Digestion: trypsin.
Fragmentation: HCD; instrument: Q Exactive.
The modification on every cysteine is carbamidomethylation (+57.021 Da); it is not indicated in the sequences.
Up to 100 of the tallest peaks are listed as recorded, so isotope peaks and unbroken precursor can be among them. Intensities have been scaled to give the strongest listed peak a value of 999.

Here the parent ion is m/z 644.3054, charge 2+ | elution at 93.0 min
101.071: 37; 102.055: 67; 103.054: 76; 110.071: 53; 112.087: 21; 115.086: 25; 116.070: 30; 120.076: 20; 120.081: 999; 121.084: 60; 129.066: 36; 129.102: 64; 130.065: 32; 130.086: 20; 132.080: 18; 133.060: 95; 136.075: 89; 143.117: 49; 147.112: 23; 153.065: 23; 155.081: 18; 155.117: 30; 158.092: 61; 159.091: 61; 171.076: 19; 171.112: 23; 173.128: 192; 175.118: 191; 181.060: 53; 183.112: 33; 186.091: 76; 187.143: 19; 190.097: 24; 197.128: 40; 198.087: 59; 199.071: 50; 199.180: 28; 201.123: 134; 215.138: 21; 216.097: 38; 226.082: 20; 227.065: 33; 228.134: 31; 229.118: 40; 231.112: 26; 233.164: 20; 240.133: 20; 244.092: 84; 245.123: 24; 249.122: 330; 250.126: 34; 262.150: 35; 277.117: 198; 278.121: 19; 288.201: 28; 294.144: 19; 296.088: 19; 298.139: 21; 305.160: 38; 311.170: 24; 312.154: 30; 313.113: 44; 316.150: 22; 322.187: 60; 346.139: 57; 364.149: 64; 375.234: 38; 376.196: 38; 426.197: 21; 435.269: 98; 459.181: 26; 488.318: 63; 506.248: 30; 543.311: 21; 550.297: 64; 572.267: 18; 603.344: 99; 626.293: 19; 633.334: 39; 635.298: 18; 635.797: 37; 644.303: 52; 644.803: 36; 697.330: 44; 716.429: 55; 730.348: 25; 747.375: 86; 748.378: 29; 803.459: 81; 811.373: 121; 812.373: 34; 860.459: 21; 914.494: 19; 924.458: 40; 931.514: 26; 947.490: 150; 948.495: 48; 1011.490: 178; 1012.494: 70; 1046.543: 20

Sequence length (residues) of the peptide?
10 residues in total.

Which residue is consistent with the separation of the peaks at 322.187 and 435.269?
Delta = 113.082; match: leucine or isoleucine (L/I) (residue mass 113.084).

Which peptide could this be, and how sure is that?
FESLNM(+15.99)DLFR
Assignment confidence: 99%

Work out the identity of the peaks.
175.118 -> y1+ +R, 322.187 -> y2+ +F, 435.269 -> y3+ +L, 550.297 -> y4+ +D, 697.330 -> y5+ +M(+15.99), 811.373 -> y6+ +N, 924.458 -> y7+ +L, 1011.490 -> y8+ +S, 506.248 -> y8++, 277.117 -> b2+ +FE, 364.149 -> b3+ +S, 158.092 -> y1-NH3+, 305.160 -> y2-NH3+, 633.334 -> y5-CH4SO+, 747.375 -> y6-CH4SO+, 860.459 -> y7-CH4SO+, 947.490 -> y8-CH4SO+, 346.139 -> b3-H2O+, 249.122 -> a2+, 635.298 -> p-H2O++, 644.303 -> p++, 173.128 -> internal SL-CO, 183.112 -> internal SL-H2O, 201.123 -> internal SL, 228.134 -> internal LN, 229.118 -> internal DL, 102.055 -> imm(E), 112.087 -> imm(R-NH3), 120.081 -> imm(F), 121.084 -> imm(F) iso1, 250.126 -> a2+ iso1, 278.121 -> b2+ iso1, 644.803 -> p++ iso1, 748.378 -> y6-CH4SO+ iso1, 812.373 -> y6+ iso1, 948.495 -> y8-CH4SO+ iso1, 1012.494 -> y8+ iso1

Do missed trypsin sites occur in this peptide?
The peptide contains none.

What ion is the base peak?
The m/z 120.081 peak is imm(F), meaning the immonium ion of phenylalanine.

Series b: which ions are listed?
b2 and b3.